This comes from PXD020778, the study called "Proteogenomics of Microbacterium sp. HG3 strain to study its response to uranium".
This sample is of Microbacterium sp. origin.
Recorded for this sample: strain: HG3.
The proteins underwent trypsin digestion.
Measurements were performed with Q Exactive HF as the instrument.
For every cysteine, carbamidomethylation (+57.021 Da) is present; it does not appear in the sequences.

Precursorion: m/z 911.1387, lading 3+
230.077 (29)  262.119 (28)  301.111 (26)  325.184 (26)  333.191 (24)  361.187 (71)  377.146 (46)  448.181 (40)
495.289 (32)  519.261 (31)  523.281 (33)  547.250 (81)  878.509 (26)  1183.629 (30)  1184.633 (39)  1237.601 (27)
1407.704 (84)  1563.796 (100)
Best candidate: ADGGFVVPTGPGLGVAVDEDAIKEYVR
Confidence: 90%
Mods: none; Molecular formula: C122H191N31O40; Error: +2.9 ppm; Explained intensity: 84%; Precursor neutral mass: 2730.394 Da; Residues whose order the peaks leave open: A1-G4, V7-L13, G14-V15, A16-V17, D18-D20, A21-R27
Labelled peaks: 1563.796 is y14, 1407.704 is y12, 547.250 is b6, 361.187 is int(GGFV), 377.146 is int(DGGF), 448.181 is b5, 523.281 is int(PTGPGL), 495.289 is int(PGLGVA), 230.077 is int(DGG), 262.119 is int(GGF), 1237.601 is y10, 301.111 is b4, 878.509 is y7, 325.184 is int(GPGL)